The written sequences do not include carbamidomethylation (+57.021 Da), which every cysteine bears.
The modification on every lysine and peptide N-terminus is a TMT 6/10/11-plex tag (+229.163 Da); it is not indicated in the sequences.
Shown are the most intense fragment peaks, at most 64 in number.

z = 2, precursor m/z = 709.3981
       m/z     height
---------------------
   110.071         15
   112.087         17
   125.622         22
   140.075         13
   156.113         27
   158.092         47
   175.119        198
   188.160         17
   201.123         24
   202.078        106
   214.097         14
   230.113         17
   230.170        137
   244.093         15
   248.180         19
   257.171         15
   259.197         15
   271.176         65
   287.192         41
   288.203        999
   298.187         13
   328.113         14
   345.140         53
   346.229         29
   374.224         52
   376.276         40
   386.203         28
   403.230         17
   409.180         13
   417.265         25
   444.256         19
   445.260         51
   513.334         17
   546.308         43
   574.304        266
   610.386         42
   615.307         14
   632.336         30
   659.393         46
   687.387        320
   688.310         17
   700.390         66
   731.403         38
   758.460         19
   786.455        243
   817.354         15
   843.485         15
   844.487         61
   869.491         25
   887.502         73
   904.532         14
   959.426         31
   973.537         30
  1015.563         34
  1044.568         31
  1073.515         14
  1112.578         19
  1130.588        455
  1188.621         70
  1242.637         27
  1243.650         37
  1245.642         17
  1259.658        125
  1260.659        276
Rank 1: GSAEIVTQDLR
P(correct): 0.99
PTMs: only the fixed ones | Elemental formula: C57[13C]4H105N16[15N]O21 | Explained intensity: 77% | Cleavages seen: 10 of 10
Marked peaks: 288.203 is y2+; 1130.588 is b9+; 687.387 is b5+; 574.304 is b4+; 786.455 is b6+; 175.119 is y1+; 230.170 is tag ion; 887.502 is b7+; 700.390 is precursor-H2O++; 271.176 is y2-NH3+; 844.487 is y7+; 345.140 is int. TQD; 374.224 is b2+; 445.260 is b3+; 158.092 is y1-NH3+; 659.393 is a5+; 546.308 is a4+; 287.192 is b1+; 731.403 is y6+; 1015.563 is b8+; 1044.568 is y9+; 632.336 is y5+; 973.537 is y8+; 346.229 is a2+; 386.203 is y3-NH3+; 869.491 is b7-H2O+; 417.265 is a3+; 201.123 is int. VT; 758.460 is a6+; 1112.578 is b9-H2O+; 112.087 is Imm-R-NH3; 230.113 is int. TQ; 403.230 is y3+; 259.197 is a1+; 244.093 is int. QD; 615.307 is y5-NH3+

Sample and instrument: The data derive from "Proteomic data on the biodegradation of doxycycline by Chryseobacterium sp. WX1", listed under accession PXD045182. Source organism: Chryseobacterium sp. P567. Experimental condition: strain: WX1; material: cells; time: 24 h; medium: doxycycline degradation medium. The proteins were cleaved with trypsin. Data were collected with HCD fragmentation on Orbitrap Exploris 480.